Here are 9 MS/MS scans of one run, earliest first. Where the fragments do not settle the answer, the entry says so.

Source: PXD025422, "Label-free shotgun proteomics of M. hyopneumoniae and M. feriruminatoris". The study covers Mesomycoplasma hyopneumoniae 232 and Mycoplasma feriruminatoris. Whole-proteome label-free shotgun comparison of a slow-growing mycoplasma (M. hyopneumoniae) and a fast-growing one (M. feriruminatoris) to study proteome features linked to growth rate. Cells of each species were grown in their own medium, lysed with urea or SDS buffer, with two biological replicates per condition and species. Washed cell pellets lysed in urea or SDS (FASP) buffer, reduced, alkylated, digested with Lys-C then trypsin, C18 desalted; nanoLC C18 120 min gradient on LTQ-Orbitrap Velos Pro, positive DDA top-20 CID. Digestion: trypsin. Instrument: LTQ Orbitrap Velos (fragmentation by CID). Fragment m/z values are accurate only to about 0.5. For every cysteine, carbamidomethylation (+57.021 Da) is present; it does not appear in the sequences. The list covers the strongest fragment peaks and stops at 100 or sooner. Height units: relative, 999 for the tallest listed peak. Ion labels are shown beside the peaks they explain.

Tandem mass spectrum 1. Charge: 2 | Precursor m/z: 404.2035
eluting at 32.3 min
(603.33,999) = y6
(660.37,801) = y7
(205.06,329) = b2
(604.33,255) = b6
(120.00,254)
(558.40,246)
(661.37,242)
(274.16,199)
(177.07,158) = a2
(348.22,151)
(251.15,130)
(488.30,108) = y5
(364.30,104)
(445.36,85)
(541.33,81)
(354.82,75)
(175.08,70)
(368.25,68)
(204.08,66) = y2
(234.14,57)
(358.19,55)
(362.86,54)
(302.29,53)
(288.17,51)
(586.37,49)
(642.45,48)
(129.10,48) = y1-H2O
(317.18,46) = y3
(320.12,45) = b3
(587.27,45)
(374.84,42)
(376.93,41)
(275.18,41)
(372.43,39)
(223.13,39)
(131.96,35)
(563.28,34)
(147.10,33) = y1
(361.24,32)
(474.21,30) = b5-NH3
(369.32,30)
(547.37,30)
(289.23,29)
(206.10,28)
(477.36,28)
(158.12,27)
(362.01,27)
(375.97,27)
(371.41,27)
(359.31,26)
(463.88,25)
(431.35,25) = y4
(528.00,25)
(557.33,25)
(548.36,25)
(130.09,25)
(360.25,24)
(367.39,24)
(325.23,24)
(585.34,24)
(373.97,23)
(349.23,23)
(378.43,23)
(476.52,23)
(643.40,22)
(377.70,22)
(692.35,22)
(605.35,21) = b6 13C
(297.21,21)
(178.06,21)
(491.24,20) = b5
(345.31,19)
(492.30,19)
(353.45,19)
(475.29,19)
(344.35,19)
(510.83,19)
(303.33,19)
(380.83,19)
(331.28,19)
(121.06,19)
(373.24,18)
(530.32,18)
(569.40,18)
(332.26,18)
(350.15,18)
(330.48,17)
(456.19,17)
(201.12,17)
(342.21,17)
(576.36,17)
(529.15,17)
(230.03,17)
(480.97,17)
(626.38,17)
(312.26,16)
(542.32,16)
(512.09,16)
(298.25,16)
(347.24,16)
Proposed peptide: FGN[Deamidated]GNLGK 0.99

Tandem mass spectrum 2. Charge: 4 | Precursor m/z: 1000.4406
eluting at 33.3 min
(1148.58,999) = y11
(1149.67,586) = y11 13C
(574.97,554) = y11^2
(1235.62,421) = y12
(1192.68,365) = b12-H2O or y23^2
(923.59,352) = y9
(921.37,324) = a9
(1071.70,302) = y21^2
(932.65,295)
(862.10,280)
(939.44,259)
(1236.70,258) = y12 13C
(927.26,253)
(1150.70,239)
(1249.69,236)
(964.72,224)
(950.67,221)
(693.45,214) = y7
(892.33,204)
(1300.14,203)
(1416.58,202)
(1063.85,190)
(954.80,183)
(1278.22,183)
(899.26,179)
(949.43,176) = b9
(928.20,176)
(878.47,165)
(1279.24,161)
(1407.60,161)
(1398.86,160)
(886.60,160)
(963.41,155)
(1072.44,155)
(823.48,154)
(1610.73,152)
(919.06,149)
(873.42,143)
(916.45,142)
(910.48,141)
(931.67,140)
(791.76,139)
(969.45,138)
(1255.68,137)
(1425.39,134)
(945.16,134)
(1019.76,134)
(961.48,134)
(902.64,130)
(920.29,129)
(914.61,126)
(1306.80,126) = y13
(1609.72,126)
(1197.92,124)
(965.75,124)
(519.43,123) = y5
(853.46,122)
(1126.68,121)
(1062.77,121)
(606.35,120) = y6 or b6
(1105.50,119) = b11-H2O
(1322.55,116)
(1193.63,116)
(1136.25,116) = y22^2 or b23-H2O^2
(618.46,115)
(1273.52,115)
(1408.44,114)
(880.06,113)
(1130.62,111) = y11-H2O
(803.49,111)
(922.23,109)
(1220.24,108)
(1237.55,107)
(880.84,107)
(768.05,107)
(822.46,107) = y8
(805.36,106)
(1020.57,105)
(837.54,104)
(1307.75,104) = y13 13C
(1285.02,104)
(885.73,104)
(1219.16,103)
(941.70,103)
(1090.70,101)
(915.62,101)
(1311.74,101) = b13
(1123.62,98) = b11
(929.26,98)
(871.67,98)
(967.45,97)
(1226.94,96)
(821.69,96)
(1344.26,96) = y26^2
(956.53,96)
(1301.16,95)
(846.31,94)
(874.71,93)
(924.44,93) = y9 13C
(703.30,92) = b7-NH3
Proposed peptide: TTTTNSNTQSSSTSTNNQSSN[Deamidated]GSQQM[Oxidation]ASPQTESSLSTAK via the M+1 peak 0.75 / TTTTNSNTQSSSTSTNNQSSNGSQQ[Deamidated]M[Oxidation]ASPQTESSLSTAK via the M+1 peak 0.05

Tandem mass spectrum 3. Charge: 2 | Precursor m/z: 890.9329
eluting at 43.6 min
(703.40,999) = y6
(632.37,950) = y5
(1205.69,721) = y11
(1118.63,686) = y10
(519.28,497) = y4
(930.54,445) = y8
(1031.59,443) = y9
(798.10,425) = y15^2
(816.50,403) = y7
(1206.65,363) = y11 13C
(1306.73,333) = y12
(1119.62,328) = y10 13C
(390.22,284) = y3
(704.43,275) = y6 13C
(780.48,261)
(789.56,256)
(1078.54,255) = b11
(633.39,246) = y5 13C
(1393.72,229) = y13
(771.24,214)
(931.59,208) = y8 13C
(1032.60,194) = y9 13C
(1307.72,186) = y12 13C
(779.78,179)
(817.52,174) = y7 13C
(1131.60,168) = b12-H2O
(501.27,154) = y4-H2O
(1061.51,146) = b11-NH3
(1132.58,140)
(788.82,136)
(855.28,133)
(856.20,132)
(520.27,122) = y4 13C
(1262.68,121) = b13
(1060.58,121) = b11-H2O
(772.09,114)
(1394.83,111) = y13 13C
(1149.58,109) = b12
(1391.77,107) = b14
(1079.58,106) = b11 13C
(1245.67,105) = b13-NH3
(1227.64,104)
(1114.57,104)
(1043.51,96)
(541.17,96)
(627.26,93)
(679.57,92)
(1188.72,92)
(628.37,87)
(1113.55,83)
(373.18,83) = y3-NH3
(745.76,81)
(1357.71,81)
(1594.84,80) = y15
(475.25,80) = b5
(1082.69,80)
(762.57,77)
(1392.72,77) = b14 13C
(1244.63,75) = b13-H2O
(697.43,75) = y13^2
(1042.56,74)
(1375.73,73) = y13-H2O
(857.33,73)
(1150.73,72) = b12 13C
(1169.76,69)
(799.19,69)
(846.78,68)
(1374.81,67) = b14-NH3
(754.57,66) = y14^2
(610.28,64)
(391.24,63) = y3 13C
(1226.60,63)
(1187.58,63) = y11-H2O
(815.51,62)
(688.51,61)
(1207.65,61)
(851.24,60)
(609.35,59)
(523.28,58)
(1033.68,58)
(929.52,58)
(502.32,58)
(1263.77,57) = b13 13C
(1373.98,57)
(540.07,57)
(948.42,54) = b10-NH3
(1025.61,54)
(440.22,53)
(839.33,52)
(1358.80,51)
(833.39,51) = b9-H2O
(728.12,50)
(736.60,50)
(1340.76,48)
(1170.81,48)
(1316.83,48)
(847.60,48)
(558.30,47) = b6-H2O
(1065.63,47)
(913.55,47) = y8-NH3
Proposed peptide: SVSNSTSSTNLALENEK 0.99

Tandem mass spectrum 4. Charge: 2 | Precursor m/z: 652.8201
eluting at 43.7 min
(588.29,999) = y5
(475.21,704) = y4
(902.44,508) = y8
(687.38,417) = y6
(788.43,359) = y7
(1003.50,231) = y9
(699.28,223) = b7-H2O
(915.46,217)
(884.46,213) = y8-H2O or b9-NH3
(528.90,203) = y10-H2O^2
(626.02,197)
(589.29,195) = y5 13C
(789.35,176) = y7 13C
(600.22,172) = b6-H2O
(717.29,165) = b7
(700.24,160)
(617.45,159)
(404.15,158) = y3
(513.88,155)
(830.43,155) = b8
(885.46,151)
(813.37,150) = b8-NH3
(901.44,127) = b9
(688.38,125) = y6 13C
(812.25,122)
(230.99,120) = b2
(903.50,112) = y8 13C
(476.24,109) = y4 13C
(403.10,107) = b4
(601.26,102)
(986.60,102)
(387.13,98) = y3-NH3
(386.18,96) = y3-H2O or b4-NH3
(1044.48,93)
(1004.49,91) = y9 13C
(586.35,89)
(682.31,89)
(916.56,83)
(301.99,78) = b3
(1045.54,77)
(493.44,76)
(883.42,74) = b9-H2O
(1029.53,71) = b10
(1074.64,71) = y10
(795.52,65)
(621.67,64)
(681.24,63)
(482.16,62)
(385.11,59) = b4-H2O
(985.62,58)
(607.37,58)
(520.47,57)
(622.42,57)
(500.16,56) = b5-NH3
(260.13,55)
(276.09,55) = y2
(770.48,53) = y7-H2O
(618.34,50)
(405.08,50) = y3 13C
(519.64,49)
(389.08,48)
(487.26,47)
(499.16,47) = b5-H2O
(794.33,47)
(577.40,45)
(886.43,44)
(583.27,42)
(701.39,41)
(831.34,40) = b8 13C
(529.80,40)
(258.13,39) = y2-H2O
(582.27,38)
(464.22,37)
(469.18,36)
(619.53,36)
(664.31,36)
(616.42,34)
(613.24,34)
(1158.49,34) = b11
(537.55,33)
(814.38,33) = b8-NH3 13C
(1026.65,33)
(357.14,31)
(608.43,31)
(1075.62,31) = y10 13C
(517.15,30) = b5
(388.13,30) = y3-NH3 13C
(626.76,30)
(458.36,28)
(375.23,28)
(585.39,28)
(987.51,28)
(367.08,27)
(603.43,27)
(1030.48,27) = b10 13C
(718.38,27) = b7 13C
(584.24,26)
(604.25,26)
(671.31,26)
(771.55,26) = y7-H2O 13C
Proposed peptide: N[Deamidated]DATNTVLAQEK 0.99

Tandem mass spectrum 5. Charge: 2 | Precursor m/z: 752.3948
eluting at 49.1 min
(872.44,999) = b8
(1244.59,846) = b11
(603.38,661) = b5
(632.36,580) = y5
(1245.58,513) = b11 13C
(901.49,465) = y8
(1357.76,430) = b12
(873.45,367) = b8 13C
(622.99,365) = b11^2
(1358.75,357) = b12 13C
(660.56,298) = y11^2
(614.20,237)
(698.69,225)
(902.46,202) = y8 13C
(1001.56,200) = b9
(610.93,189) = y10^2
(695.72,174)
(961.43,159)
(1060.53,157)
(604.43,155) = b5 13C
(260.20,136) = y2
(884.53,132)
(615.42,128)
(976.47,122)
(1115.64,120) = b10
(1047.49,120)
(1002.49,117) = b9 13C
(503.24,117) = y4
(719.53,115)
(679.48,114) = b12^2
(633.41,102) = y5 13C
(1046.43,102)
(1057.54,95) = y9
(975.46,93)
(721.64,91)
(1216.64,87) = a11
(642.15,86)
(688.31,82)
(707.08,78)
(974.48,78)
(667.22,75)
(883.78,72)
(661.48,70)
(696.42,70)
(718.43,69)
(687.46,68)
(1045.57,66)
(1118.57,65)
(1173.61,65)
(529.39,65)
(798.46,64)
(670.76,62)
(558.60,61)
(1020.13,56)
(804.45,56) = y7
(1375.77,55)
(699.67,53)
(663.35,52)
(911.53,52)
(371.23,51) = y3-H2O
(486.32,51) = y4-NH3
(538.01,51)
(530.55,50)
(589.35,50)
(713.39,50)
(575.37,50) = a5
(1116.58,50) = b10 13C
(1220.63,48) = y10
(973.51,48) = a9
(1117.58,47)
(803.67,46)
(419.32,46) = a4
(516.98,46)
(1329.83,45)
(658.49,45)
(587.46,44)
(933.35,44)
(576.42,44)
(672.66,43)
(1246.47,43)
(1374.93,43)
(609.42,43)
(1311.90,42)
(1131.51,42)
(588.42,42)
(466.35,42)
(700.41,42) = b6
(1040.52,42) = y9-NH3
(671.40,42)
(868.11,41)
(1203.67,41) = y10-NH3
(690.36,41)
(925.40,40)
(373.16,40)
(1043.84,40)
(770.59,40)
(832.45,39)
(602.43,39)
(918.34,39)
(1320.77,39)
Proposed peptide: LAVYRPGDENELK 0.99

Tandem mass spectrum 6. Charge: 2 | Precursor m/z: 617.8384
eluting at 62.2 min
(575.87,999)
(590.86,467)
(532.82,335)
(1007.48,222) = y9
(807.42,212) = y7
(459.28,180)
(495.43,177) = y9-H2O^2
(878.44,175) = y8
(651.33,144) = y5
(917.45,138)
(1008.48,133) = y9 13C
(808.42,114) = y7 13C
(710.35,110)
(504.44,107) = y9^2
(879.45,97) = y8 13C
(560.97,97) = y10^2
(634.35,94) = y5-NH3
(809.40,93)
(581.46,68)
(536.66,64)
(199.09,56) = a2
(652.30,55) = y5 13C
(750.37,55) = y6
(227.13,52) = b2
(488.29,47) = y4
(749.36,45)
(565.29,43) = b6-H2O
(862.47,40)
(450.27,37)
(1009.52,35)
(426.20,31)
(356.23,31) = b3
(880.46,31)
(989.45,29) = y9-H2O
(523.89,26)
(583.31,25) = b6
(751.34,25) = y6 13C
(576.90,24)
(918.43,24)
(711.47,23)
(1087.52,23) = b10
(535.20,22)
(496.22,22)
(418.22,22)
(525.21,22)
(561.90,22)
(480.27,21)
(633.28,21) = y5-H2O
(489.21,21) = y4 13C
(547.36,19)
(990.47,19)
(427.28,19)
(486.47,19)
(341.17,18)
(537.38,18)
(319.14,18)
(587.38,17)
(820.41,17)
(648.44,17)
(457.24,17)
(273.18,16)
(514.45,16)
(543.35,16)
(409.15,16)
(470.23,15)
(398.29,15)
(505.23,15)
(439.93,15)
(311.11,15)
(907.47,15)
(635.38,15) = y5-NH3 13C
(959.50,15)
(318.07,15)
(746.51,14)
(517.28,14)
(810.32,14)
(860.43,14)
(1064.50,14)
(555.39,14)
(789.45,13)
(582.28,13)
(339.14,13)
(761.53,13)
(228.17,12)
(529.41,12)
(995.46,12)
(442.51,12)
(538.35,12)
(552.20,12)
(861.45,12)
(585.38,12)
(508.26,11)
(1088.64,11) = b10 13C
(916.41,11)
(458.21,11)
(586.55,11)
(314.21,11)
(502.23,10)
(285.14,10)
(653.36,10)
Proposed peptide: LLEAGVYFGHK via the M+1 peak 0.99

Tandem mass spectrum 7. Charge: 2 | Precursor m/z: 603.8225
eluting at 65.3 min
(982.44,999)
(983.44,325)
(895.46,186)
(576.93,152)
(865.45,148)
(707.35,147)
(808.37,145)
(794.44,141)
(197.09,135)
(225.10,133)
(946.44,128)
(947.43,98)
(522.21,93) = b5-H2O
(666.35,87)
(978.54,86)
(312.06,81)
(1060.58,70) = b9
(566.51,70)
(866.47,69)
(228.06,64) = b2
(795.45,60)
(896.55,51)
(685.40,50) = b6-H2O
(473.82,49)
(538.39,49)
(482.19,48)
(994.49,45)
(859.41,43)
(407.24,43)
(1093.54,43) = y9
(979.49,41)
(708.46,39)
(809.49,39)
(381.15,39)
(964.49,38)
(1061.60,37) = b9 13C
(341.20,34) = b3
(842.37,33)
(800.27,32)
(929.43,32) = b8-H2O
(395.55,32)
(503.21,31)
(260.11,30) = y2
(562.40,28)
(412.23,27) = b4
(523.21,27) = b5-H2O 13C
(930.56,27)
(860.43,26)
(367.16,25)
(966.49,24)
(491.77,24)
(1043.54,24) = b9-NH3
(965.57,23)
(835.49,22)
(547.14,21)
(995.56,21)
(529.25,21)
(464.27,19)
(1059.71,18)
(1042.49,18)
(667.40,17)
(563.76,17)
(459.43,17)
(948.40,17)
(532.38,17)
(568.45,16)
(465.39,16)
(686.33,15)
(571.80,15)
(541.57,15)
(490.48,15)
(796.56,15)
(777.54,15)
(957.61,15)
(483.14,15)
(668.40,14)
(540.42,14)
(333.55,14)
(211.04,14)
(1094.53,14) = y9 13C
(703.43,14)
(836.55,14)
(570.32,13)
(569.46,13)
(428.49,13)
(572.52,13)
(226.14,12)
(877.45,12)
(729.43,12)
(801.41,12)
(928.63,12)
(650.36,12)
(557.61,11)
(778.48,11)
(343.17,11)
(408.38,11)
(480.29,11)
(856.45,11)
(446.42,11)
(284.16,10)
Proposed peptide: LNLAQYN[Deamidated]ELK 0.95

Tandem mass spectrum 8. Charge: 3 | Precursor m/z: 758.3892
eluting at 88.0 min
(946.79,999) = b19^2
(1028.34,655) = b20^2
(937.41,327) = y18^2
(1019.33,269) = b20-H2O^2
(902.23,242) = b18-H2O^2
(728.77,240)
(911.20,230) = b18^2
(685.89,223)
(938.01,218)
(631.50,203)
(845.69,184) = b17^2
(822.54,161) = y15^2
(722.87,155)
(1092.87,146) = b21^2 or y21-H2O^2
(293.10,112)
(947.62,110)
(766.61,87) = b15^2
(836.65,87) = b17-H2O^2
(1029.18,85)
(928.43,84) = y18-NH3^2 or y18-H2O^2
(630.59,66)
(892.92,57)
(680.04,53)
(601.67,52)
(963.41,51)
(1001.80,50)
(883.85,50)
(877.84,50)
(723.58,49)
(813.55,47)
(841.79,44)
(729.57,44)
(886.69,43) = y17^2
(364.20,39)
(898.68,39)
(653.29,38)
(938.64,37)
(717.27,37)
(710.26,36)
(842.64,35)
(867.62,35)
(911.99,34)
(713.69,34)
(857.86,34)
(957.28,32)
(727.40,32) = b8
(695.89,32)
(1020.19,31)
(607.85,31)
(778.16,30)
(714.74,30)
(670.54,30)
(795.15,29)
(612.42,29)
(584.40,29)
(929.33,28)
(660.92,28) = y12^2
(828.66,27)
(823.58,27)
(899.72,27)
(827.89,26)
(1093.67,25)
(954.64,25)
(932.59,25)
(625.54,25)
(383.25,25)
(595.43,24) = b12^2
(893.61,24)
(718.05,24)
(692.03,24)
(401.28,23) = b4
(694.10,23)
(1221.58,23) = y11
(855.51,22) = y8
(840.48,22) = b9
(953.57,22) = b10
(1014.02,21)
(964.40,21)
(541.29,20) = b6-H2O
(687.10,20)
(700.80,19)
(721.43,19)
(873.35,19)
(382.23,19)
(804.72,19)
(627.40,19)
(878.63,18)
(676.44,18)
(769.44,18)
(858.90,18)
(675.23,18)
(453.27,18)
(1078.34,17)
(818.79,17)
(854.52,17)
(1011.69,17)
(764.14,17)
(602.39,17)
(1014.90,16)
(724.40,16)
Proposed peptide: ASIETGAPILVHTQLGTMAYEA 0.99

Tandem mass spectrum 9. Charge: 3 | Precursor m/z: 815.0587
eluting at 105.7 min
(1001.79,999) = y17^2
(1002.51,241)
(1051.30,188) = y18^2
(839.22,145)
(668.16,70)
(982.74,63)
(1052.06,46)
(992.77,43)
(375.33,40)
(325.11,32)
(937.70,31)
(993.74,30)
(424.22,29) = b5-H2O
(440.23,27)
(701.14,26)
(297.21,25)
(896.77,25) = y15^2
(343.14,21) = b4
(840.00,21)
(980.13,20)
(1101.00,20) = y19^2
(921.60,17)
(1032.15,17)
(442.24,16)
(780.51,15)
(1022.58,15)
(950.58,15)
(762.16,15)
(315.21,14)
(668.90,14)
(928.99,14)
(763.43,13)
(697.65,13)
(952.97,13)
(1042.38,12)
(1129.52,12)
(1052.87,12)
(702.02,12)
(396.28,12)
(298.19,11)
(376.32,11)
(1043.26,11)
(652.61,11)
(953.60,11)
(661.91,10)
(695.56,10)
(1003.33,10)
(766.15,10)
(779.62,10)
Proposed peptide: EGGVVPLDPYLGWTSANNFLQK, carrying a calcium ion in place of two protons (+37.947 Da) at an undetermined site 0.40